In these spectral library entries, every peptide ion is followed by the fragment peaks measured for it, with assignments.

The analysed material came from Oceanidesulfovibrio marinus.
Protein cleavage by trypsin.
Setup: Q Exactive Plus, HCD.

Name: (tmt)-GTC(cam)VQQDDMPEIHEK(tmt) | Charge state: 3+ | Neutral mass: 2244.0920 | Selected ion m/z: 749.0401
Peak m/z & Relative intensity & annotation \\
101.071 & 93 & Imm-Q \\
104.053 & 194 & Imm-M \\
110.071 & 257 & Imm-H \\
199.107 & 113 & int(PE-CO) \\
227.102 & 468 & int(PE) \\
230.170 & 178 & cleaved tag \\
240.098 & 58 &  \\
244.092 & 58 & int(QD) \\
251.150 & 65 & int(IH) \\
257.124 & 45 & int(QQ) \\
267.108 & 47 & int(HE) \\
278.668 & 48 &  \\
312.190 & 46 &  \\
321.692 & 718 & y3++ \\
324.172 & 119 &  \\
340.186 & 112 & int(PEI) \\
341.108 & 38 &  \\
342.092 & 41 &  \\
355.124 & 52 &  \\
358.142 & 77 & int(MPE) \\
359.119 & 218 & int(QDD) \\
376.275 & 487 & y1+ \\
378.233 & 338 & y4++ \\
388.201 & 91 &  \\
388.238 & 54 & b2+ \\
433.749 & 49 & y5-H2O++ \\
442.754 & 55 & y5++ \\
452.231 & 98 &  \\
470.150 & 78 &  \\
473.263 & 44 &  \\
477.245 & 44 & int(PEIH) \\
482.277 & 38 & y6-H2O++ \\
487.177 & 85 & int(QQDD) \\
491.281 & 999 & y6++ \\
505.317 & 741 & y2+ \\
548.268 & 288 & b3+ \\
556.801 & 435 & y7++ \\
558.344 & 77 &  \\
567.257 & 100 &  \\
586.339 & 259 &  \\
606.289 & 38 & int(PEIHE) \\
614.315 & 65 & y8++ \\
619.343 & 88 & a4+ \\
642.376 & 924 & y3+ \\
647.338 & 526 & b4+ \\
707.359 & 72 &  \\
721.409 & 104 &  \\
728.690 & 126 &  \\
743.033 & 113 & prec-H2O+++ \\
743.365 & 169 & prec-NH3+++ \\
755.460 & 198 & y4+ \\
775.396 & 373 & b5+ \\
870.898 & 54 & b13++ \\
884.504 & 117 & y5+ \\
903.455 & 76 & b6+ \\
981.556 & 563 & y6+ \\
1018.482 & 130 & b7+ \\
1044.492 & 56 &  \\
1112.597 & 52 & y7+ \\
1116.484 & 38 & b8-NH3+ \\
1133.508 & 732 & b8+ \\
1264.549 & 391 & b9+ \\
1490.641 & 108 & b11+ \\
1603.728 & 56 & b12+ \\
How sure: near certain